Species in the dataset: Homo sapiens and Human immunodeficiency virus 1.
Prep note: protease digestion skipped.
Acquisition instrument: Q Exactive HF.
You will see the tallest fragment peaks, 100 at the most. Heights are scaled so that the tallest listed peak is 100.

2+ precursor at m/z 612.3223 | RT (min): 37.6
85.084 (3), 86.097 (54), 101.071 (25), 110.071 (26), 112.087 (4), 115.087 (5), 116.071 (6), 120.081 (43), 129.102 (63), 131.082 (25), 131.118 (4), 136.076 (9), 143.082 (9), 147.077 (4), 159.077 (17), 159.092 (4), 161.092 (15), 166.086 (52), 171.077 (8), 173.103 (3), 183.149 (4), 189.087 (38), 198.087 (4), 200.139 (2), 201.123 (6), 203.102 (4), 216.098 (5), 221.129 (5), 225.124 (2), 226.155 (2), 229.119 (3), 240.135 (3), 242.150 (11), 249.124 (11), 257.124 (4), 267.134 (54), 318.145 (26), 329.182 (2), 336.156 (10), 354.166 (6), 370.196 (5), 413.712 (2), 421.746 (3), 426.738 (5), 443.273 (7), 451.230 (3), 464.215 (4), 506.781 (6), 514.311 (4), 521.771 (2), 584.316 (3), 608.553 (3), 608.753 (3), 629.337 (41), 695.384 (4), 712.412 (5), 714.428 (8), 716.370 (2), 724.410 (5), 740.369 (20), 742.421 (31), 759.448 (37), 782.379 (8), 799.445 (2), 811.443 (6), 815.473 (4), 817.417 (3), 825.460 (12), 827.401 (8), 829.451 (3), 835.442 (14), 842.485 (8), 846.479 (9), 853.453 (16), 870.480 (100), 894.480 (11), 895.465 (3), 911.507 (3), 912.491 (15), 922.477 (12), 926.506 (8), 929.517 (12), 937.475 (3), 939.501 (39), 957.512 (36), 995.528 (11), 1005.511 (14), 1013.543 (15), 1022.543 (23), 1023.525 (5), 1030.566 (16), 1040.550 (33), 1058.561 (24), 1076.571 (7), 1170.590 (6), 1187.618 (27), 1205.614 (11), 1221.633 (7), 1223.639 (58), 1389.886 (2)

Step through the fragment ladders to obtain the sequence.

The neutral mass calculated from the precursor m/z 612.3223 and charge 2+ is 1222.630 Da.

y-ion ladder, read starting at the C-terminus, from H2O plus a proton (19.018):
y1 166.086: +147.068 = F
y2 267.134: +101.048 = T
y3 354.166: +87.032 = S
y? 937.475: +583.309 = an unassigned stretch
Last y ion to whole peptide (MH+): 286.16 = an unassigned stretch

b ions, from the N-terminus, starting at a proton (1.007):
b2 159.077: +158.070 = possibly A + S, or G + T (order not shown)
b4 443.273: +284.196 = possibly K + R (order not shown)
b5 514.311: +71.038 = A
b6 629.337: +115.026 = D
b7 742.421: +113.084 = L/I
b8 870.480: +128.059 = Q
b9 957.512: +87.032 = S
b10 1058.561: +101.049 = T
Last b -> MH+ - H2O (whole peptide): 147.07 = F

Across the two ladders, b 159.077 to the complement of y 937.475: 128.09 = K
Across the two ladders, b 443.273 to the complement of y 937.475: 156.10 = R

Result: {158.070}KRADLQSTF, incomplete where a mass is shown. L = Leu or Ile.

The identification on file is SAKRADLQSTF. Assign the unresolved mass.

158.070: SA, 158.069 by calculation
Total: 1222.631 Da calculated, 1222.630 Da from the precursor.

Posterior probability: 99%
Matched peaks: 86.10 [imm(L/I)] | 101.07 [imm(Q)] | 112.09 [imm(R-NH3)] | 120.08 [imm(F)] | 131.08 [a2] | 159.08 [b2] | 161.09 [internal ST-CO] | 166.09 [y1] | 171.08 [internal ST-H2O] | 189.09 [internal ST] | 198.09 [internal QS-H2O] | 200.14 [internal AK] | 201.12 [internal DL-CO] | 216.10 [internal QS] | 229.12 [internal DL] | 242.15 [internal LQ] | 249.12 [y2-H2O] | 267.13 [y2] | 329.18 [internal LQS] | 336.16 [y3-H2O] | 354.17 [y3] | 426.74 [b8-H2O 2+] | 443.27 [b4] | 464.22 [y4-H2O] | 514.31 [b5] | 629.34 [b6] | 714.43 [a7] | 724.41 [b7-H2O] | 742.42 [b7] | 842.49 [a8] | 853.45 [b8-NH3] | 870.48 [b8] | 929.52 [a9] | 937.48 [y8] | 939.50 [b9-H2O] | 957.51 [b9] | 1030.57 [a10] | 1040.55 [b10-H2O] | 1058.56 [b10] | 1223.64 [precursor]